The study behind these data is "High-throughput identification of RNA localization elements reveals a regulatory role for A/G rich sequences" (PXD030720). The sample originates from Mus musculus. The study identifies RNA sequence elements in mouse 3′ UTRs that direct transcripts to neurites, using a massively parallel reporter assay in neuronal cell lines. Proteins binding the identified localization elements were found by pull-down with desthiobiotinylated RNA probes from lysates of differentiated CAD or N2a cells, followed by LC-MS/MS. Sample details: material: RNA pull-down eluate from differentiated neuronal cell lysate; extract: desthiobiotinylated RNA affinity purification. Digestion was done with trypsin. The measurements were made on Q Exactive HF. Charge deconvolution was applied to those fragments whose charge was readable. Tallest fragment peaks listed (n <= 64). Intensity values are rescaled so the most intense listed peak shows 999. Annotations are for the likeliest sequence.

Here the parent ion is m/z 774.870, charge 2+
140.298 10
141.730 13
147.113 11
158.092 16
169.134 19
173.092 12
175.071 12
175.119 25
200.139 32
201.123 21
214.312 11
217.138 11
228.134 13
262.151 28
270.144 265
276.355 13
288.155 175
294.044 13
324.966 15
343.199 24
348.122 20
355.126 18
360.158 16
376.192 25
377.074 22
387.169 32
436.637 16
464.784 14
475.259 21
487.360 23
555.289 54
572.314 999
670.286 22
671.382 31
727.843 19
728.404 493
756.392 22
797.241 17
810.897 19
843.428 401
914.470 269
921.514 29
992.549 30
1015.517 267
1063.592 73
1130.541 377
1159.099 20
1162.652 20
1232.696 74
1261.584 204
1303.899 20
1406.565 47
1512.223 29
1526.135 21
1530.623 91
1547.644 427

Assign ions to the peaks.
- 175.119: y1 +R
- 262.151: y2 +S
- 376.192: y3 +N
- 475.259: y4 +V
- 572.314: y5 +P
- 671.382: y6 +V
- 728.404: y7 +G
- 843.428: y8 +D
- 914.470: y9 +A
- 1015.517: y10 +T
- 1130.541: y11 +D
- 1261.584: y12 +M
- 175.071: b2 +SS
- 288.155: b3 +L
- 158.092: y1-NH3
- 555.289: y5-NH3
- 270.144: b3-H2O
- 173.092: internal-TA
- 201.123: internal-SL
- 348.122: internal-MDT
- 360.158: internal-LMD

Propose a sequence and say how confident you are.
SSLMDTADGVPVNSR
Probability correct: 0.99

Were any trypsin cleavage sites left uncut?
It has none.